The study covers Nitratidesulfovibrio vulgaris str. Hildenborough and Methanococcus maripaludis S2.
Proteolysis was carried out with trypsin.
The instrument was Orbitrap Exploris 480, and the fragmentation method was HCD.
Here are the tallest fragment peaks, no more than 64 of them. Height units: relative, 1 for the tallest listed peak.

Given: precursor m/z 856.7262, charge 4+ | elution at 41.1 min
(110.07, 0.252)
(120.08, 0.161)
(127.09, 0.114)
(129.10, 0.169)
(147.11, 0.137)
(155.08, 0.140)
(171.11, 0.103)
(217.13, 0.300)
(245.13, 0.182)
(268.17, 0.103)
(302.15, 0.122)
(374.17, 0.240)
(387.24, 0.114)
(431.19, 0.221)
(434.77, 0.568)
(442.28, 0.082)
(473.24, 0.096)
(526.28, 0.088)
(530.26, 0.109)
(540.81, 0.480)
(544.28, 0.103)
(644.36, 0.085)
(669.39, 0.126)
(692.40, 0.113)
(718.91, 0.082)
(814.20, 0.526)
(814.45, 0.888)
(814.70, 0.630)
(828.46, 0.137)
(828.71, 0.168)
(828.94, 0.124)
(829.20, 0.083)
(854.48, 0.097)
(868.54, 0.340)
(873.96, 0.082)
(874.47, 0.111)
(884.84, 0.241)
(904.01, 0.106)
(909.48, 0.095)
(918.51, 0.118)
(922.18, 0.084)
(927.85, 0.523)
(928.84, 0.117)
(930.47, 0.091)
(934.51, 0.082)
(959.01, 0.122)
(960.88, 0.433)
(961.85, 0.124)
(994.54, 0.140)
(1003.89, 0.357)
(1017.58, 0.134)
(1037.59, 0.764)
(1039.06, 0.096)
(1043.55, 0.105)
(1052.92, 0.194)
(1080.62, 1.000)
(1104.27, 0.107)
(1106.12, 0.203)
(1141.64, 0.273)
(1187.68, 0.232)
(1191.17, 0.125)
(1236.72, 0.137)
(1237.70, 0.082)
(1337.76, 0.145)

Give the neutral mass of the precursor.
M = (m/z − 1.00728) × 4 = 3422.876 Da.

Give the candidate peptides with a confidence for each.
1. IGPFEVESALVAHPAVVEAAVTGVPDPLRGQAVK 0.99

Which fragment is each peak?
147.11 (y1) | 868.54 (y8) | 434.77 (y8++) | 1080.62 (y10) | 540.81 (y10++) | 1236.72 (y12) | 1337.76 (y13) | 669.39 (y13++) | 718.91 (y14++) | 854.48 (y17++) | 904.01 (y18++) | 1037.59 (y21++) | 1106.12 (y22++) | 1141.64 (y23++) | 1191.17 (y24++) | 884.84 (y27+++) | 927.85 (y28+++) | 960.88 (y29+++) | 1003.89 (y30+++) | 1052.92 (y31+++) | 814.20 (y32++++) | 1104.27 (y33+++) | 828.46 (y33++++) | 171.11 (b2) | 268.17 (b3) | 544.28 (b5) | 930.47 (b9) | 1043.55 (b10) | 959.01 (b19++) | 994.54 (b20++) | 129.10 (y1-H2O) | 127.09 (int GP-CO) | 155.08 (int GP) | 217.13 (int PF-CO) | 245.13 (int PF) | 302.15 (int GPF) | 374.17 (int PFE) | 431.19 (int GPFE) | 473.24 (int PFEV) | 110.07 (imm(H)) | 120.08 (imm(F)) | 814.45 (y32++++ M+1) | 814.70 (y32++++ M+2) | 828.71 (y33++++ M+1)